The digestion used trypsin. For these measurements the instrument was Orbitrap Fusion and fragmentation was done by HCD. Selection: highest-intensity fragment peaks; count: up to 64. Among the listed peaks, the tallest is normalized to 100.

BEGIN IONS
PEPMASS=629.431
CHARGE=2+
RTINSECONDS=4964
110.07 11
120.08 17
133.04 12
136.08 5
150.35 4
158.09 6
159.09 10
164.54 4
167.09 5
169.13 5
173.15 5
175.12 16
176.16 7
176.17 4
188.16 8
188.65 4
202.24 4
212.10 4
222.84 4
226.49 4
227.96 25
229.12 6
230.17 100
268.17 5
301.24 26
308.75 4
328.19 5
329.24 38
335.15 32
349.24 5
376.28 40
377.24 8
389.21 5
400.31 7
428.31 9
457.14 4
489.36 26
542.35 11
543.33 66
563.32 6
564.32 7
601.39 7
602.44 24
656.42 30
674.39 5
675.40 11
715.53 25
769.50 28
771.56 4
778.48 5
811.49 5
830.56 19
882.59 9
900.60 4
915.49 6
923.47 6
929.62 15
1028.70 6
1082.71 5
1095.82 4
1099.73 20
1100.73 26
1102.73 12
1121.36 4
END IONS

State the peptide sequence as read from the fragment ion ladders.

Given a precursor m/z of 629.431 and a charge of 2+, the neutral mass equals 1256.847 Da.

y ladder, starting at 19.018 for water plus a proton, read from the C-terminus:
y1 376.28: +357.26 = K(+229.16)
y2 489.36: +113.08 = L/I
y3 602.44: +113.08 = L/I
y4 715.53: +113.09 = L/I
y5 830.56: +115.03 = D
y6 929.62: +99.06 = V
From the last y ion to the intact peptide (MH+): 328.23 = V with the terminal +229.16

b series (read from the N-terminus; start 1.007, a proton):
b1 329.24: +328.23 = V with the terminal +229.16
b2 428.31: +99.07 = V
b3 543.33: +115.02 = D
b4 656.42: +113.09 = L/I
b5 769.50: +113.08 = L/I
b6 882.59: +113.09 = L/I
From: last b ion; to: whole peptide (MH+ - H2O); difference: 357.25 = K(+229.16)

The peptide (+229.16)-VVDILLK(+229.16) is the match, with a theoretical mass of 1256.847 Da. Caveat: nothing in these steps tells L from I.

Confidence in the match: high
Peak assignments: 229.12 [int DI], 230.17 [tag ion], 301.24 [a1], 328.19 [int VDI], 329.24 [b1], 376.28 [y1], 400.31 [a2], 428.31 [b2], 489.36 [y2], 543.33 [b3], 602.44 [y3], 656.42 [b4], 715.53 [y4], 769.50 [b5], 830.56 [y5], 882.59 [b6], 929.62 [y6]